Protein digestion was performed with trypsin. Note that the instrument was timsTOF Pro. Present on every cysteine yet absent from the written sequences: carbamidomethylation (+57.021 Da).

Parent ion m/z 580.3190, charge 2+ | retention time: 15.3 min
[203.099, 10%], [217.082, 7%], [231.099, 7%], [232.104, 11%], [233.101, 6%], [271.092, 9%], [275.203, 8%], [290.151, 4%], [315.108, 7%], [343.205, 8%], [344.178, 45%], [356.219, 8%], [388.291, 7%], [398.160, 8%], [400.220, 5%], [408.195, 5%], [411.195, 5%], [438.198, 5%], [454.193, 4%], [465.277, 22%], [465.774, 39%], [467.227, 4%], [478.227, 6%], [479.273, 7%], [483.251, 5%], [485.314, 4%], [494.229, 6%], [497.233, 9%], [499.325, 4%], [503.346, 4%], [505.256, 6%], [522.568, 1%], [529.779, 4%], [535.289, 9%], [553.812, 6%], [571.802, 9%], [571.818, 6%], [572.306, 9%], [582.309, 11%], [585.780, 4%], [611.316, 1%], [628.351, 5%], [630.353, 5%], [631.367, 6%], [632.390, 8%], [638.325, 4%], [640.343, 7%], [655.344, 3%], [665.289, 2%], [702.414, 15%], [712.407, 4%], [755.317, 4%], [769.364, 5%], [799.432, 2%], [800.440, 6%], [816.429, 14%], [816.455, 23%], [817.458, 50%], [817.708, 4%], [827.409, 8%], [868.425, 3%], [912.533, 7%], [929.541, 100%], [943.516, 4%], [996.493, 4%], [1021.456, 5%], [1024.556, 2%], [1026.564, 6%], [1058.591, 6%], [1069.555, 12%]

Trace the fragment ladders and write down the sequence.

The neutral mass calculated from the precursor m/z 580.3190 and charge 2+ is 1158.623 Da.

y ions read from the C-terminal end; the starting point is water plus a proton (19.018):
y2 275.203: +256.185 = tentatively K + K
y3 388.291: +113.088 = L/I
y5 631.367: +243.076 = a gap, perhaps D + Q, or E + N
y6 702.414: +71.047 = A
y7 816.455: +114.041 = N
y8 929.541: +113.086 = L/I
y9 1058.591: +129.050 = E
Whole peptide (MH+) minus the last y ion: 101.04 = T

We read the b series from the N-terminus, starting from a proton (1.007):
b2 231.099: +230.092 = a gap, perhaps E + T, or M + V
b3 344.178: +113.079 = L/I

These singly charged ions give only part of the sequence: TELNA<243.076>L<256.185>. I and L are not distinguished.

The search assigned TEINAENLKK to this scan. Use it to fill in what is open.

EN weighs 243.086, for the gap of 243.076.
KK weighs 256.190, for the gap of 256.185.
Peptide mass: 1158.624 Da (calculated).

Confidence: 0.99
Peak assignments:
| m/z | ion |
|---|---|
| 275.203 | y2 +KK |
| 388.291 | y3 +L |
| 631.367 | y5 +EN |
| 702.414 | y6 +A |
| 816.455 | y7 +N |
| 929.541 | y8 +I |
| 465.277 | y8^2+ |
| 1058.591 | y9 +E |
| 231.099 | b2 +TE |
| 344.178 | b3 +I |
| 485.314 | y4-NH3 |
| 799.432 | y7-NH3 |
| 400.220 | y7-NH3^2+ |
| 912.533 | y8-NH3 |
| 755.317 | b7-NH3 |
| 996.493 | b9-NH3 |
| 203.099 | a2 |
| 571.802 | precursor-NH3^2+ |
| 572.306 | precursor-NH3^2+ M+1 |